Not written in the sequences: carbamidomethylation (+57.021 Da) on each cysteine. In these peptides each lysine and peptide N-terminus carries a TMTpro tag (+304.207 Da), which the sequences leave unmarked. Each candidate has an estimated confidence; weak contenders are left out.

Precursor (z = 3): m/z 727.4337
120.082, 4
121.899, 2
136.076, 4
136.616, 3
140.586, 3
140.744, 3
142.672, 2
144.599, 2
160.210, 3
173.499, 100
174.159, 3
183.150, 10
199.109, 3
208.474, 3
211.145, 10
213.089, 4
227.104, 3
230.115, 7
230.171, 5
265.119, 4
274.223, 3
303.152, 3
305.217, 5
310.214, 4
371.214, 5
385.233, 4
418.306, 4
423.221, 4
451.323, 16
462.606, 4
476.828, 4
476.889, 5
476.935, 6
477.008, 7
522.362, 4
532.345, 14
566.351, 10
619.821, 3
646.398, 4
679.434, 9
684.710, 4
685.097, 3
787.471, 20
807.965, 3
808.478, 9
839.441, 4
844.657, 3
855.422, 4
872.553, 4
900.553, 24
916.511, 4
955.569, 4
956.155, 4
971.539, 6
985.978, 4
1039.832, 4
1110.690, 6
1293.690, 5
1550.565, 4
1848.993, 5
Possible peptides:
1) NLPTGIPIVYELDK (confidence 99%)
Modifications: only the fixed ones
Formula: C89[13C]14H168N18[15N]4O28
Theoretical neutral mass: 2179.2750 Da
Explained intensity: 31%
Bonds covered: 9 of 13
Organism: Mus musculus
Order taken from the database: N1-L2, P3-G5, P7-I8
Ion assignments:
mz,ion
136.076,immonium Y
305.217,intact tag
310.214,internal-PIV
451.323,y1
532.345,b2
566.351,y2
679.434,y3
787.471,b5
808.478,y4
872.553,a6
900.553,b6
971.539,y5
1110.690,b8

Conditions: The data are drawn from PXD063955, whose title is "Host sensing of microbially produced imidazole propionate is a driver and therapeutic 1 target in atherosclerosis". Source organism: Mus musculus. Protein cleavage by trypsin. The instrument was Orbitrap Fusion, and the fragmentation method was HCD.